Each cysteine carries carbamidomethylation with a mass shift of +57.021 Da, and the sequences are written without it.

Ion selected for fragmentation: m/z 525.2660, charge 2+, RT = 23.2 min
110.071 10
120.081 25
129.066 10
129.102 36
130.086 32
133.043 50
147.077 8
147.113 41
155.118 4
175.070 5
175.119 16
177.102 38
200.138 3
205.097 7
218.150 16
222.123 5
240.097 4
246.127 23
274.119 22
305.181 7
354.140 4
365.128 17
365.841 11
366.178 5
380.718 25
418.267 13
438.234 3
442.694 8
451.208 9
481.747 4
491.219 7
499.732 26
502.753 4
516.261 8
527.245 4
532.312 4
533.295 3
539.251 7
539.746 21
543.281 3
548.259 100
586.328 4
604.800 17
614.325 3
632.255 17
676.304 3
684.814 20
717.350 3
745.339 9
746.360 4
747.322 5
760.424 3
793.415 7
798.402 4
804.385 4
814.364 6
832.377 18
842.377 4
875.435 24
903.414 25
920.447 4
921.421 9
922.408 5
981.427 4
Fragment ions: y(1) 147.113, y(2) 218.150, y(3) 305.181, y(4) 418.267, y(5) 533.295, y(7) 760.424, y(7)(2+) 380.718, y(8)(2+) 438.234, y(9)(2+) 481.747, b(2) 175.070, b(6) 632.255, b(7) 745.339, b(8) 832.377, b(9) 903.414, y(1)-H2O 129.102, y(1)-NH3 130.086, y(2)-H2O 200.138, b(8)-H2O 814.364, a(2) 147.077, a(7) 717.350, a(8) 804.385, p-H2O(2+) 516.261
Call: SSDARDLSAK - 0.98
Formula: C41H72N14O18
Monoisotopic mass: 1048.5149 Da
Precursor mass error: +2.4 ppm
Share of listed intensity explained: 34%
Backbone bonds with an ion: 8 of 9
Protein match: Parvalbumin alpha (Pvalb, P32848)
Location: 72-81
Species: Mus musculus

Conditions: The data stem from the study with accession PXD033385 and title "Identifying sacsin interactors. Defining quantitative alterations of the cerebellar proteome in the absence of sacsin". Species listed for the study: Homo sapiens and Mus musculus. Sample conditions: strain: C57BL/6; material: cerebellum; genotype: wild type; extract: whole tissue lysate (8 M urea); method: Orbitrap Exploris 480. Digestion was done with trypsin. Fragment ions were generated by HCD.